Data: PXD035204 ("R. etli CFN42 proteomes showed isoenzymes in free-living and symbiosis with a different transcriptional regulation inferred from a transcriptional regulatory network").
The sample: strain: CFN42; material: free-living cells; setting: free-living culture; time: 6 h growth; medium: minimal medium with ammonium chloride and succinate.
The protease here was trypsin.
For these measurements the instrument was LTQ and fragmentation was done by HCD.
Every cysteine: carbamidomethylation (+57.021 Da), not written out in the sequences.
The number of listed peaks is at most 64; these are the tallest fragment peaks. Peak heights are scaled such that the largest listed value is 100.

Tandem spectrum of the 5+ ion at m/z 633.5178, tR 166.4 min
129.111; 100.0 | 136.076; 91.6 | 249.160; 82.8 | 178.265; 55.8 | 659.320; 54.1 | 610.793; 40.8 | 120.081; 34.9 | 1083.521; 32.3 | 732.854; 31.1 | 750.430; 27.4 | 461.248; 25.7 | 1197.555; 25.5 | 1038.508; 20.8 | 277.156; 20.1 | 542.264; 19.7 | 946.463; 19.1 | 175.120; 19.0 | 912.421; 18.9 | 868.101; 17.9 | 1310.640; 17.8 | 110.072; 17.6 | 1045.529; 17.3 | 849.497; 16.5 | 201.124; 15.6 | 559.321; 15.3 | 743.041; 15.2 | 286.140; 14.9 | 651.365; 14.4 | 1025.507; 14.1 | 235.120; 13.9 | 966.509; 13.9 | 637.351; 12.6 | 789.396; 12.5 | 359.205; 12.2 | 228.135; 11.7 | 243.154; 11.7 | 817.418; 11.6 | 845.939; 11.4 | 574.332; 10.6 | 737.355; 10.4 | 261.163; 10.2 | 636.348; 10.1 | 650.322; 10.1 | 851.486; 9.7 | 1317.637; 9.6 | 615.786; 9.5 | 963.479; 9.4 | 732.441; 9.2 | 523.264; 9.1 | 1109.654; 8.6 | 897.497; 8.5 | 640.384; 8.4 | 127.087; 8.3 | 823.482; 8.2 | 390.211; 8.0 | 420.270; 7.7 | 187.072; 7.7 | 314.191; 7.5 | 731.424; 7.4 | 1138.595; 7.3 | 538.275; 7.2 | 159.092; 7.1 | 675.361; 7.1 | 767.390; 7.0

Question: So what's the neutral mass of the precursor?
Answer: Applying (m/z − 1.00728) × 5 yields 3162.553 Da.

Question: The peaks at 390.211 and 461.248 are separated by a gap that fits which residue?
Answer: Delta = 71.037; match: alanine (A) (residue mass 71.037).

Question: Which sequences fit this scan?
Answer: YLGDIFDIHGGGLDLIFPHHENEIAQSR
How sure: 99%
Next best: none close

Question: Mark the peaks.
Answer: 136.076 (immonium Y), 249.160 (a2), 659.320 (y11^2), 610.793 (y10^2), 120.081 (immonium F), 1083.521 (y9), 732.854 (y12^2), 461.248 (y4), 277.156 (b2), 542.264 (y9^2), 946.463 (y8), 175.120 (y1), 868.101 (y23^3), 110.072 (immonium H), 1045.529 (y19^2), 743.041 (y20^3), 286.140 (int(LGD)), 235.120 (int(PH)), 789.396 (y13^2), 228.135 (int(GGL)), 817.418 (y7), 845.939 (y14^2), 574.332 (y5), 737.355 (b14^2), 650.322 (y11-18^2), 1317.637 (y11), 390.211 (y3)

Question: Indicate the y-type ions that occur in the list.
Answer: y1, y3, y4, y5, y7, y8, y9, y10, y11, y12, y13, y14, y19, y20 and y23.

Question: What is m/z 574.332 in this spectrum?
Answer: Peak at m/z 574.332, assigned y5: the last 5 residues (IAQSR), charge 1+.

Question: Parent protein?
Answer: Cysteine--tRNA ligase (cysS, Q2KAA8), residues 228 to 255.